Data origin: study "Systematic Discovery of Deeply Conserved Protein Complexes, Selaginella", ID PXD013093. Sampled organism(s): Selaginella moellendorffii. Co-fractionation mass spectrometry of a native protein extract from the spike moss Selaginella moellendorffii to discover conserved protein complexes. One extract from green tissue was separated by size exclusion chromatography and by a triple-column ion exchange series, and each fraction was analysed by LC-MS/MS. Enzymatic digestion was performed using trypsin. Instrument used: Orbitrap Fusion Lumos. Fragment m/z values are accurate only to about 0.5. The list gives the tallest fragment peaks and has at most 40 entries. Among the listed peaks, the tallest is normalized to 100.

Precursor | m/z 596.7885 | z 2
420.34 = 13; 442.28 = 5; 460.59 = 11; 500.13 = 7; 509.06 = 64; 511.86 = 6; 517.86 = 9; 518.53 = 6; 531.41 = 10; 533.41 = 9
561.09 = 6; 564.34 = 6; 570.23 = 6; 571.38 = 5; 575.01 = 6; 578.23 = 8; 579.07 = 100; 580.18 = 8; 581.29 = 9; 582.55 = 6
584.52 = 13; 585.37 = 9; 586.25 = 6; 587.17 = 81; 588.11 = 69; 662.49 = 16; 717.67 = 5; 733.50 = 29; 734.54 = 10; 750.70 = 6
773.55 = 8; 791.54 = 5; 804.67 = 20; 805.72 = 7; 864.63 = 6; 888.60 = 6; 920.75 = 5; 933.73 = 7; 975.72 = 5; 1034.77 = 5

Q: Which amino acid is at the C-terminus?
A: The residue is lysine (K).

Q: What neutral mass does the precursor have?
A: It comes to 1191.562 Da, via (m/z − 1.00728) × 2.

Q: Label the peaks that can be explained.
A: 509.06 is y10-H2O²⁺ | 733.50 is y7 | 804.67 is y8 | 662.49 is y6 | 420.34 is y4 | 531.41 is b6 | 734.54 is y7 M+1 | 517.86 is y10²⁺ | 533.41 is y5 | 773.55 is b8 | 933.73 is y9 | 805.72 is y8 M+1 | 888.60 is b9 | 1034.77 is y10 | 442.28 is b5-H2O

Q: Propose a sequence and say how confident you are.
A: ASTEAAELDTGK
Posterior probability: 0.99
Could also be: none found